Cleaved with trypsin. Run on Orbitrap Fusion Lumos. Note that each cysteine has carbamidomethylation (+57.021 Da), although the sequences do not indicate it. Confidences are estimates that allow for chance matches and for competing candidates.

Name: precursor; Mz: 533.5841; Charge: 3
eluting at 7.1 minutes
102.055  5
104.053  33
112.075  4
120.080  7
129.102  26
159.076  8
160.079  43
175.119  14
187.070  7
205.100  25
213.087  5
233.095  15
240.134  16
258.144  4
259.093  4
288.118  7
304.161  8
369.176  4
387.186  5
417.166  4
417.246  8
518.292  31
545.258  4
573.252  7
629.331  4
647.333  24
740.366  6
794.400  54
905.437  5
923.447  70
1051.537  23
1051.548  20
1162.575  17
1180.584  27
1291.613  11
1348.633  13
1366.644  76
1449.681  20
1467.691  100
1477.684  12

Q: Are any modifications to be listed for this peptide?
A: The answer is no.

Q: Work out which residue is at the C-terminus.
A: Arginine (R).

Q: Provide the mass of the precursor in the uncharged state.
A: 1597.730 Da; that is (m/z − 1.00728) times 3.

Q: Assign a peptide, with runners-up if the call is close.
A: MTGEEKEFETIER
Confidence: 0.99
Alternatives: -

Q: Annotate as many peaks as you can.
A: y12 = 1467.691; y11 = 1366.644; y7 = 923.447; y6 = 794.400; M immonium = 104.053; y4 = 518.292; y9 = 1180.584; a2 = 205.100; y5 = 647.333; y8 = 1051.537; y12-H2O = 1449.681; y9-H2O = 1162.575; int EK-H2O = 240.134; b2 = 233.095; y1 = 175.119; y11-H2O = 1348.633; y10-H2O = 1291.613; y2 = 304.161; y3 = 417.246; int TG = 159.076; F immonium = 120.080; int GE = 187.070; int TGE = 288.118; y7-H2O = 905.437; E immonium = 102.055; int EEK = 387.186; int EK = 258.144; int EE = 259.093; int EEK-H2O = 369.176

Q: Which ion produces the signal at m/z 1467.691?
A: m/z 1467.691 represents y12, namely the last 12 residues (TGEEKEFETIER), charge 1+.

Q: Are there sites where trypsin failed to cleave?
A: After K6; 1 in total.

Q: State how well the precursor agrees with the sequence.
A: Theoretical m/z = 533.5837, thus error = +0.7 ppm.

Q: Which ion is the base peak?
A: You are looking at y12 at m/z 1467.691, which corresponds to the last 12 residues (TGEEKEFETIER), charge 1+.